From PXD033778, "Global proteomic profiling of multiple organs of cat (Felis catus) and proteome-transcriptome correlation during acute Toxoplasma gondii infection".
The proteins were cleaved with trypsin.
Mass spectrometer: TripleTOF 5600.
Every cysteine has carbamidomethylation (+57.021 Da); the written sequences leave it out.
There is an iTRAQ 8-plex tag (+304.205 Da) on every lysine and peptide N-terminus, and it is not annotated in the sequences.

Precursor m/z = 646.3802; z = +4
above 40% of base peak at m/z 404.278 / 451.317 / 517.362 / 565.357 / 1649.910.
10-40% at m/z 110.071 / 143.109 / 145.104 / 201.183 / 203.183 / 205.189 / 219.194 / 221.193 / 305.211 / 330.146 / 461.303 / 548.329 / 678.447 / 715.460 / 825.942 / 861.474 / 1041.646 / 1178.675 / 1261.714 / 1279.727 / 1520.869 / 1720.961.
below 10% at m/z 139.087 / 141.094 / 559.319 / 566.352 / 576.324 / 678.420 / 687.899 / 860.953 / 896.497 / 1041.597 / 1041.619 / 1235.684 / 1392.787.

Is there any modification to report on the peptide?
No, none.

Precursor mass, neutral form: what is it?
The calculation (m/z − 1.00728) × 4 returns 2581.492 Da.

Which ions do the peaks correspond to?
{"y1 +K": 451.317, "y2 +N": 565.357, "y3 +L": 678.447, "b1 +V": 404.278, "b2 +L": 517.362, "b4 +PT": 715.460, "b7 +PQT": 1041.619, "b8 +H": 1178.675, "b9 +T": 1279.727, "b10 +I": 1392.787, "b11 +Q": 1520.869, "b12 +E": 1649.910, "b13 +A": 1720.961, "b14 2+ +A": 896.497, "b9-H2O": 1261.714, "b10-H2O 2+": 687.899, "Imm-H": 110.071, "cleaved tag": 305.211}

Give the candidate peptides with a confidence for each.
VLPTPQTHTIQEAALLNK
Estimated confidence: very high

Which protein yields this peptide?
Transglutaminase-like domain-containing protein (EPB42, A0ABI7ZGA9), residues 228 to 245.